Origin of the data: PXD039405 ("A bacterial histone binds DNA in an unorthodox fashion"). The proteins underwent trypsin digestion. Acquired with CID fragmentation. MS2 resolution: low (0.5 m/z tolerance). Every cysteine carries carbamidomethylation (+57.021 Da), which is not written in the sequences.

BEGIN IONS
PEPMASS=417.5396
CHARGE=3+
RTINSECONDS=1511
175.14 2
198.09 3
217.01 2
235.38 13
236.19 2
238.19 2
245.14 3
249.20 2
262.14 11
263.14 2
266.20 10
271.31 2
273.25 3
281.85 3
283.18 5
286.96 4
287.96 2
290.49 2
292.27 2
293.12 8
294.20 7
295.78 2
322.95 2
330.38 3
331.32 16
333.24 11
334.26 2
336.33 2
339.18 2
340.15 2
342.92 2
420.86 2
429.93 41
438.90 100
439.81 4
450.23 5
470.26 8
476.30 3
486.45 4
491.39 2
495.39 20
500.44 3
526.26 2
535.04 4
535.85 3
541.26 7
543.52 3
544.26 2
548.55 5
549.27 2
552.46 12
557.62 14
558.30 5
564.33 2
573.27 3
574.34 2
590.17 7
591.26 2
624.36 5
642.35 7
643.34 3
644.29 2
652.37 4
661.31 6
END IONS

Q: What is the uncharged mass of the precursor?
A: Take the m/z, subtract 1.00728, multiply what remains by 3, and you get 1249.597 Da.

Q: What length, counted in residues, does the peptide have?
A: Its length is 11 residues.

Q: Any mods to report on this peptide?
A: Yes, the peptide carries oxidation on M1.

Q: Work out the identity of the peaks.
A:
438.90,y8^2
429.93,y8-18^2
495.39,y9^2 or b9^2
552.46,y10^2
262.14,y2 or b2
333.24,y3
470.26,y4
642.35,y6
541.26,y5
643.34,y6+i
175.14,y1

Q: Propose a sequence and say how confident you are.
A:
#1 M(ox)NLPHTAHASR, probability 0.99

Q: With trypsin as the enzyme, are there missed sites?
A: There are none.

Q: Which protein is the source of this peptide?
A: Putative PmbA-related protein (Q9AG91, Bdellovibrio bacteriovorus), residues 37 to 47.

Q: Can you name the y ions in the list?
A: y1, y3, y4, y5, y6, y8 and y10.